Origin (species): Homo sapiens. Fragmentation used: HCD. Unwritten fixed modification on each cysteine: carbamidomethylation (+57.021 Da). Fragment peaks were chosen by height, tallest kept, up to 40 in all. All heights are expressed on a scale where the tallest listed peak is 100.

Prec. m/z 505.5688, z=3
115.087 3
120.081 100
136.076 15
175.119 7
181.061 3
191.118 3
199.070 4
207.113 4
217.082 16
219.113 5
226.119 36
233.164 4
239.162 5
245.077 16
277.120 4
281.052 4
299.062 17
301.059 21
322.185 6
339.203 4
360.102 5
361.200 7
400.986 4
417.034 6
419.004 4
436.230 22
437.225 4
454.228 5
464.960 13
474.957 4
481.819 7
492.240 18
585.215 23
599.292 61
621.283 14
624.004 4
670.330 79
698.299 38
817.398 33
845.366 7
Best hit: DEDPQLFAYNFR, probability 0.99
Molecular formula: C69H95N17O22 | Monoisotopic mass: 1513.6838 Da | Matched intensity: 76% | From protein: Dimethyladenosine transferase 1, mitochondrial (TFB1M, Q8WVM0)
Fragment matches:
- Imm-F, 120.08
- Imm-Y, 136.08
- y1, 175.12
- FA-CO internal, 191.12
- a2, 217.08
- FA internal, 219.11
- PQ internal, 226.12
- b2, 245.08
- y2, 322.19
- PQL internal, 339.20
- b3, 360.10
- y3, 436.23
- DPQL internal, 454.23
- b5, 585.22
- y4, 599.29
- y5, 670.33
- b6, 698.30
- y6, 817.40
- b7, 845.37